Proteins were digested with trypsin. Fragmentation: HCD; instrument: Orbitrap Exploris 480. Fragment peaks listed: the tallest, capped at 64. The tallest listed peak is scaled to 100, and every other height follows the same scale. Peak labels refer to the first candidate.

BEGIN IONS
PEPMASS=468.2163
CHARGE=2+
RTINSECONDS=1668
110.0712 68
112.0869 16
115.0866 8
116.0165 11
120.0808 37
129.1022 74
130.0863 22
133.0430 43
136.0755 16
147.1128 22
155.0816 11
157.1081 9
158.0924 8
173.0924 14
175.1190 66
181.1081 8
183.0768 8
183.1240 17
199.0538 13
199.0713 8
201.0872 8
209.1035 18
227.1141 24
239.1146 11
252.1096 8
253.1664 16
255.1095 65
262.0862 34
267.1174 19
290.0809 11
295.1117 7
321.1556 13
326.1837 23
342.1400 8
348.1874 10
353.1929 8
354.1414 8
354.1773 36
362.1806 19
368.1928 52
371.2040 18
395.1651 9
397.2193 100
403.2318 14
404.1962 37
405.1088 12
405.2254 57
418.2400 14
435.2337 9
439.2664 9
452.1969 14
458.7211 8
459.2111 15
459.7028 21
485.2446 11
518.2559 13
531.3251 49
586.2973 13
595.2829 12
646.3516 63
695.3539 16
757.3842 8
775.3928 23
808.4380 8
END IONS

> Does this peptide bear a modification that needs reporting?
Yes, this peptide carries carbamidomethylation on C1.

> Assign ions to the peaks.
y1 = 147.1128, y3 = 418.2400, y4 = 531.3251, y5 = 646.3516, y6 = 775.3928, b2 = 290.0809, b3 = 405.1088, b6++ = 395.1651, y1-H2O = 129.1022, y1-NH3 = 130.0863, y6-H2O = 757.3842, a1 = 133.0430, a2 = 262.0862, p-H2O++ = 459.2111, p-NH3++ = 459.7028, imm. R-NH3 = 112.0869

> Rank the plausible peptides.
C(cam)EDIRDK
Probability: 99%

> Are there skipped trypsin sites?
1 skipped, after R5.

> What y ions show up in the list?
y1, y3, y4, y5 and y6.

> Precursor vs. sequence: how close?
The mass error is +0.2 ppm, as the calculated m/z is 468.2162.